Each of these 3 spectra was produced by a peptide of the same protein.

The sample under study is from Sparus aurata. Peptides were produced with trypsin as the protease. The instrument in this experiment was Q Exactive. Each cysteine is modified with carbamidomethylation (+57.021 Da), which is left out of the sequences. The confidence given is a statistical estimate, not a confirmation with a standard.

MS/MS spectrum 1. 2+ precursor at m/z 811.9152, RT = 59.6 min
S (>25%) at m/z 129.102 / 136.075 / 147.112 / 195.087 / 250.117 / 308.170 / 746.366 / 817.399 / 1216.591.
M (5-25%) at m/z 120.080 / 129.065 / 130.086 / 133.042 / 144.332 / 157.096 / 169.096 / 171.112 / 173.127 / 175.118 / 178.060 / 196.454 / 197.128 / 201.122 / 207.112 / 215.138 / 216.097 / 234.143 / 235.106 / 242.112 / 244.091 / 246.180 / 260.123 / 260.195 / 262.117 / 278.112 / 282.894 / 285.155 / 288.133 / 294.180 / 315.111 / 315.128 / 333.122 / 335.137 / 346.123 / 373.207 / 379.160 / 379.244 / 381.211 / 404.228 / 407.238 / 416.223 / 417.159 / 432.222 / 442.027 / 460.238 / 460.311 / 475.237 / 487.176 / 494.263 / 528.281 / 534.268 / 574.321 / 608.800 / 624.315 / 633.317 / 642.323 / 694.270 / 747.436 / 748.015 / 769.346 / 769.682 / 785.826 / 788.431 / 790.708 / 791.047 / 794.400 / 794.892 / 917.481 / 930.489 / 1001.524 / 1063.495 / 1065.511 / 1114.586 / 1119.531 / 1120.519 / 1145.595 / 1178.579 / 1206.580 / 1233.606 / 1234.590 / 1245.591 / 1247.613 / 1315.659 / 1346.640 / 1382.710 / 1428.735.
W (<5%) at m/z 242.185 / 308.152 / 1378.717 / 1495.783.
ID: GHLVPSDEITVHYR [very strong]
Ion assignments:
* 175.118 = y1
* 475.237 = y3
* 788.431 = y6
* 917.481 = y7
* 1119.531 = y9
* 1216.591 = y10
* 608.800 = y10^2+
* 1315.659 = y11
* 1428.735 = y12
* 195.087 = b2
* 308.170 = b3
* 407.238 = b4
* 379.244 = a4
* 136.075 = imm Y

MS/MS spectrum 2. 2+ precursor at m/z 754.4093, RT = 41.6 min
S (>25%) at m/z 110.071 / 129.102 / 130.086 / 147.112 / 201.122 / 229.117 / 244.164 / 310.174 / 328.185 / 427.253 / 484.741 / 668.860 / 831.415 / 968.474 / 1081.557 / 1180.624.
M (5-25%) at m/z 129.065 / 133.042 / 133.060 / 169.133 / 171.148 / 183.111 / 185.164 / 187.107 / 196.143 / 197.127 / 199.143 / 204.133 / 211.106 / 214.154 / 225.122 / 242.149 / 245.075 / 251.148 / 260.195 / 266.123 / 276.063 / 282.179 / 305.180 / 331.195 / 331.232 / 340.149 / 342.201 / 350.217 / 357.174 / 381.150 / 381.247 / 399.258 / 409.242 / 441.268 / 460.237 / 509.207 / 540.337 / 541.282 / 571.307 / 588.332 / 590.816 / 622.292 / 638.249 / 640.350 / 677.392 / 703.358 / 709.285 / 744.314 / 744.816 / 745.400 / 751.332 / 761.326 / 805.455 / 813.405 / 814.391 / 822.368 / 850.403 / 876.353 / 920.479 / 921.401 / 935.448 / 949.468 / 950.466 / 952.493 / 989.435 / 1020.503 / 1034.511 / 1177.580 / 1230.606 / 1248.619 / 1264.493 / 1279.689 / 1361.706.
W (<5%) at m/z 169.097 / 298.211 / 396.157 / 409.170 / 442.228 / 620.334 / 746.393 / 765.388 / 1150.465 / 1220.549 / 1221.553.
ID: EVVVIHQDQEALK [very strong]
Ion assignments:
* 147.112 = y1
* 260.195 = y2
* 331.232 = y3
* 588.332 = y5
* 703.358 = y6
* 831.415 = y7
* 968.474 = y8
* 484.741 = y8^2+
* 1081.557 = y9
* 541.282 = y9^2+
* 1180.624 = y10
* 590.816 = y10^2+
* 1279.689 = y11
* 640.350 = y11^2+
* 229.117 = b2
* 328.185 = b3
* 427.253 = b4
* 540.337 = b5
* 677.392 = b6
* 805.455 = b7
* 920.479 = b8
* 1177.580 = b10
* 1248.619 = b11
* 1361.706 = b12
* 129.102 = y1-18
* 130.086 = y1-17
* 571.307 = y5-17
* 813.405 = y7-18
* 814.391 = y7-17
* 950.466 = y8-18
* 211.106 = b2-18
* 310.174 = b3-18
* 409.242 = b4-18
* 1230.606 = b11-18
* 201.122 = a2
* 399.258 = a4
* 745.400 = parent-18^2+
* 171.148 = VV-28 internal
* 199.143 = VV internal
* 251.148 = IH internal
* 266.123 = HQ internal
* 298.211 = VVV internal
* 350.217 = VIH internal
* 381.150 = HQD internal
* 442.228 = QEAL internal
* 509.207 = HQDQ internal
* 110.071 = imm H
Probable second peptide in the scan: QIDCLDGEDESPK (2+), giving b2 242.149, y2 244.164, y3 331.195, b3 357.174, y4 460.237, y7 761.326, y8 876.353, y9 989.435, y11 1264.493

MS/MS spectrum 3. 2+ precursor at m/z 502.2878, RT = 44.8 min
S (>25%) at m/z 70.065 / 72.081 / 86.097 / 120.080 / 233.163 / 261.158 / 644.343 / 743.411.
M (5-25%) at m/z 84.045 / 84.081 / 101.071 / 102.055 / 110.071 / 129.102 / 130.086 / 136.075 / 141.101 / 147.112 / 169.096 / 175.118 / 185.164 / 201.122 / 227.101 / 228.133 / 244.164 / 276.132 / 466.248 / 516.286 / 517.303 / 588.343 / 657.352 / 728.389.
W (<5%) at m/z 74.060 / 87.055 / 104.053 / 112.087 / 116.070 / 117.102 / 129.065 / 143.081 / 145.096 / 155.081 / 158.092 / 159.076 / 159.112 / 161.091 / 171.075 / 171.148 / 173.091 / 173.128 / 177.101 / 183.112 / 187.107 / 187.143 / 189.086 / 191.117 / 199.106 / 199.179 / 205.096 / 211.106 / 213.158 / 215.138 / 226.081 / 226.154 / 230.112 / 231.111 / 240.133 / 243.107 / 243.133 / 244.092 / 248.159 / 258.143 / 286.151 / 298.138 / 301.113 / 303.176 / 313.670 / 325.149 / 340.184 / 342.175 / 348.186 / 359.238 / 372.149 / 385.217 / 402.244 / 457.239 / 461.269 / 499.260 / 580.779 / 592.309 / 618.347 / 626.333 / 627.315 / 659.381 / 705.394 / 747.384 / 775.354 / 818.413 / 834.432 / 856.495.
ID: FLVQNVQR [very strong]
Ion assignments:
* 175.118 = y1
* 303.176 = y2
* 402.244 = y3
* 516.286 = y4
* 644.343 = y5
* 743.411 = y6
* 856.495 = y7
* 261.158 = b2
* 158.092 = y1-17
* 286.151 = y2-17
* 385.217 = y3-17
* 499.260 = y4-17
* 627.315 = y5-17
* 233.163 = a2
* 185.164 = LV-28 internal
* 213.158 = LV internal
* 228.133 = VQ internal
* 243.107 = QN internal
* 342.175 = VQN internal
* 72.081 = imm V
* 84.045 = imm Q-17
* 86.097 = imm L/I
* 87.055 = imm N
* 101.071 = imm Q
* 112.087 = imm R-17
* 120.080 = imm F

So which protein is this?
Isoleucine--tRNA ligase, cytoplasmic (IARS1, A0A671U5C9).

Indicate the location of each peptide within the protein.
FLVQNVQR (688-695), EVVVIHQDQEALK (875-887), GHLVPSDEITVHYR (1027-1040).

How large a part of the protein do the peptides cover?
3% of the protein: 35 of 1294 residues.